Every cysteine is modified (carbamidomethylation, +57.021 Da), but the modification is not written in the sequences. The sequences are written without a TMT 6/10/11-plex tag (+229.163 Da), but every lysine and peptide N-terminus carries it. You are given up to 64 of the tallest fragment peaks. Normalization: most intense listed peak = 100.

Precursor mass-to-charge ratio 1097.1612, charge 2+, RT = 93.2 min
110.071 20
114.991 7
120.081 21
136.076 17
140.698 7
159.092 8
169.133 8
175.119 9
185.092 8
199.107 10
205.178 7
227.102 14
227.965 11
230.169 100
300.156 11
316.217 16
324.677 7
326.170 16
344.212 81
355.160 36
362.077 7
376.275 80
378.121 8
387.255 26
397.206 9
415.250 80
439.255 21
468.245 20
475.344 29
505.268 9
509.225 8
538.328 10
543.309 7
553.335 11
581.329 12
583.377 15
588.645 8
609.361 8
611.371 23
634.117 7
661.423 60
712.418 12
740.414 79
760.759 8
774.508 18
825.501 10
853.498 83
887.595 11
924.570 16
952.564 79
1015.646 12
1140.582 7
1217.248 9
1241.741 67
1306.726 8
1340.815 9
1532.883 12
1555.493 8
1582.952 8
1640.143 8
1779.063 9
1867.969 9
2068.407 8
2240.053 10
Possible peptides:
* NAPVELVPEQLLWVK, 99%
Modifications: only the fixed ones | Elemental formula: C98[13C]8H171N21[15N]2O26 | Calculated monoisotopic mass: 2192.2975 Da | Mass error: +4.7 ppm | Intensity explained: 79% | Bonds covered: 12 of 14 | From protein: rRNA biogenesis protein RRP5 (Rrp5, Q9VC94)
Ions assigned: 376.275 y1 +K; 475.344 y2 +V; 661.423 y3 +W; 774.508 y4 +L; 887.595 y5 +L; 1015.646 y6 +Q; 1241.741 y8 +PE; 1340.815 y9 +V; 1582.952 y11 +EL; 1779.063 y13 +PV; 344.212 b1 +N; 415.250 b2 +A; 611.371 b4 +PV; 740.414 b5 +E; 853.498 b6 +L; 952.564 b7 +V; 1306.726 b10 +PEQ; 1532.883 b12 +LL; 316.217 a1; 387.255 a2; 583.377 a4; 712.418 a5; 825.501 a6; 924.570 a7; 199.107 int. PE-CO; 227.102 int. PE; 326.170 int. PVE; 355.160 int. PEQ; 397.206 int. APVE; 439.255 int. PVEL; 468.245 int. PEQL; 581.329 int. PEQLL; 159.092 W immonium; 230.169 cleaved tag

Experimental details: The sample was sourced from Drosophila melanogaster. Experimental condition: material: embryos; time: 18-24 h after egg laying; extract: anti-HA immunoprecipitation; mixed conditions: BRWD3-HA IP and Oregon-R control IP, 3 replicates each. The proteins had been digested by trypsin. Instrument and fragmentation method: Orbitrap Fusion, HCD.